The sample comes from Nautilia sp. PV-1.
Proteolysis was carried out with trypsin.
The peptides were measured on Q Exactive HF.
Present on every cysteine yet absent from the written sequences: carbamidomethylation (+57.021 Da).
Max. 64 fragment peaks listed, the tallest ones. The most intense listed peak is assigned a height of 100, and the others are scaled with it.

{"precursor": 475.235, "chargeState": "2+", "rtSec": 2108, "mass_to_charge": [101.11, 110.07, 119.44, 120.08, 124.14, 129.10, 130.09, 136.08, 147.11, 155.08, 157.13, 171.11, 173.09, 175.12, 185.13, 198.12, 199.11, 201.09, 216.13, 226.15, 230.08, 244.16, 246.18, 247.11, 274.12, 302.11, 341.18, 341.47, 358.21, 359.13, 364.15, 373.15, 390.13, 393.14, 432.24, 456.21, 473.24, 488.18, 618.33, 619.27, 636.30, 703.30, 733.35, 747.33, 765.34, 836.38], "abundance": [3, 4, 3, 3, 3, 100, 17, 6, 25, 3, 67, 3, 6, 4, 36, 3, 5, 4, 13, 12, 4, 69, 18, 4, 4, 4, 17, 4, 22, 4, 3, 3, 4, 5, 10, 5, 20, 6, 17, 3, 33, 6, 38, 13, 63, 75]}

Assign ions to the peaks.
147.11: y1, 244.16: y2, 358.21: y3, 473.24: y4, 636.30: y5, 765.34: y6, 836.38: y7, 185.13: b2, 129.10: y1-H2O, 130.09: y1-NH3, 226.15: y2-H2O, 341.18: y3-NH3, 456.21: y4-NH3, 619.27: y5-NH3, 747.33: y6-H2O, 157.13: a2, 173.09: int. AE-CO, 201.09: int. AE, 230.08: int. DN, 364.15: int. AEY, 393.14: int. YDN, 101.11: Imm-K, 136.08: Imm-Y

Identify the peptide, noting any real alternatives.
* IAEYDNPK (prob. 99%)

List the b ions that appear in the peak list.
b2.

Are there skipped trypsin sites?
There are none.